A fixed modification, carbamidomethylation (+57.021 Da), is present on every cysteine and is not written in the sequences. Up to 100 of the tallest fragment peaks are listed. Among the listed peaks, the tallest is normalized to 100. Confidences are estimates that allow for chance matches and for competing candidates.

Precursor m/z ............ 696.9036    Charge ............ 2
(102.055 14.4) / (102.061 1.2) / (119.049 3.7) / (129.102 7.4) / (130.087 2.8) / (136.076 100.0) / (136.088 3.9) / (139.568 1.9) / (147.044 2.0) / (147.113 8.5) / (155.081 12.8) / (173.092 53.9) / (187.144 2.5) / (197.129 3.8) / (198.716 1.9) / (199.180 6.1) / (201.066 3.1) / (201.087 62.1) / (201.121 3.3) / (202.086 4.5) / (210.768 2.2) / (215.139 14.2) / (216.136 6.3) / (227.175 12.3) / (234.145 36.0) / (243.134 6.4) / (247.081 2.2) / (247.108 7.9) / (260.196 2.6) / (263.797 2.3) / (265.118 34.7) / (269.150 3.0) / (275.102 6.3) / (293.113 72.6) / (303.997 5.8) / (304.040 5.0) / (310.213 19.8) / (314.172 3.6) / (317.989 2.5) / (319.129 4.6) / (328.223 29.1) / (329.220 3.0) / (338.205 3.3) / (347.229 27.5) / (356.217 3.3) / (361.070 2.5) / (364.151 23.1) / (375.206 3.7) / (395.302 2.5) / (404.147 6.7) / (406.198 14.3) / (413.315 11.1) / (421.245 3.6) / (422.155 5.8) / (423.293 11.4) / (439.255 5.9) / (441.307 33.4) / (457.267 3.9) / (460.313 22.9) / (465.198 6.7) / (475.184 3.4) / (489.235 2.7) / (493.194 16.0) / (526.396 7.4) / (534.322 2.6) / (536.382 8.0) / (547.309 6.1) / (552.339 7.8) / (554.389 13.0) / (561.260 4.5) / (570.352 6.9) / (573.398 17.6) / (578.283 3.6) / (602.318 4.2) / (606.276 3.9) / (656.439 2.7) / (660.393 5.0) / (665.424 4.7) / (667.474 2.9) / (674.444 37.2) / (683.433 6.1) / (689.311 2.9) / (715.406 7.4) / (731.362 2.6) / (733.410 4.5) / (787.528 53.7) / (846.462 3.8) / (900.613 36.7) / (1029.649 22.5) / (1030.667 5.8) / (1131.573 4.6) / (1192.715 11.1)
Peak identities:
m/z 147.113: y(1)
m/z 234.145: y(2)
m/z 347.229: y(3)
m/z 460.313: y(4)
m/z 573.398: y(5)
m/z 674.444: y(6)
m/z 787.528: y(7)
m/z 900.613: y(8)
m/z 1029.649: y(9)
m/z 1192.715: y(10)
m/z 201.087: b(2)
m/z 364.151: b(3)
m/z 493.194: b(4)
m/z 606.276: b(5)
m/z 129.102: y(1)-H2O
m/z 130.087: y(1)-NH3
m/z 216.136: y(2)-H2O
m/z 329.220: y(3)-H2O
m/z 656.439: y(6)-H2O
m/z 475.184: b(4)-H2O
m/z 173.092: a(2)
m/z 465.198: a(4)
m/z 578.283: a(5)
m/z 187.144: int. LT-CO
m/z 197.129: int. LT-H2O
m/z 199.180: int. IL-CO
m/z 201.121: int. IS
m/z 215.139: int. LT
m/z 227.175: int. IL
m/z 243.134: int. EI
m/z 265.118: int. EY-CO
m/z 275.102: int. EY-H2O
m/z 293.113: int. EY
m/z 310.213: int. ILT-H2O
m/z 328.223: int. ILT
m/z 338.205: int. EIL-H2O
m/z 356.217: int. EIL
m/z 404.147: int. EYE-H2O
m/z 406.198: int. YEI
m/z 422.155: int. EYE
m/z 441.307: int. ILTL
m/z 457.267: int. EILT
m/z 102.055: imm(E)
m/z 136.076: imm(Y)
Ranked matches:
- AEYEILTLLISK (confidence 99%)
Calculated mass: 1391.7912 Da; Matched intensity: 79%

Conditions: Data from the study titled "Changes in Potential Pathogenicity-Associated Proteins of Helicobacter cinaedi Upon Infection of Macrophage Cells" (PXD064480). The material is from Helicobacter cinaedi CCUG 18818 = ATCC BAA-847. Sample conditions: strain: ATCC BAA-847. Proteins were cut into peptides with trypsin. Spectra were acquired on Q Exactive HF.